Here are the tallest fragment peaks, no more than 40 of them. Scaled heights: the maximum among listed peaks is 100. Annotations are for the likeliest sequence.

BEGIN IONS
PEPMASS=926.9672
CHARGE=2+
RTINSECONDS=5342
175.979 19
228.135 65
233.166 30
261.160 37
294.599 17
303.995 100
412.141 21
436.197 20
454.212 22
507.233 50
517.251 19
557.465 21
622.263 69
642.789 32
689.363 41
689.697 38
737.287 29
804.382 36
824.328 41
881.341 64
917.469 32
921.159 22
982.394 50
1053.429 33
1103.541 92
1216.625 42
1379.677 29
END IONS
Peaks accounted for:
1103.541 y10
228.135 b2
1216.625 y11
689.363 y7
804.382 y8
917.469 y9
1379.677 b12
Candidate: VQVM[Oxidation]YIWIDGTGEGLR (0.90)
Mods: oxidation on M4; Molecular formula: C83H129N21O25S; Theoretical neutral mass: 1851.9189 Da; Bonds covered: 7 of 15; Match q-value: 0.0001; Protein's organism: Danio rerio; Neutral mass: 1851.920 Da; Stretches of unproven order: V1-Q2, V3-Y5, G10-G12, E13-R16

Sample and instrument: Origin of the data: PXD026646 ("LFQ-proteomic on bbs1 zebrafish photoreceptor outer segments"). Sample: Danio rerio. Recorded for this sample: material: photoreceptor outer segments (retina); genotype: bbs1 knockout; time: adult, 5 months; extract: sucrose gradient enriched outer segments. The protease here was trypsin. Which instrument and fragmentation? Q Exactive HF and HCD.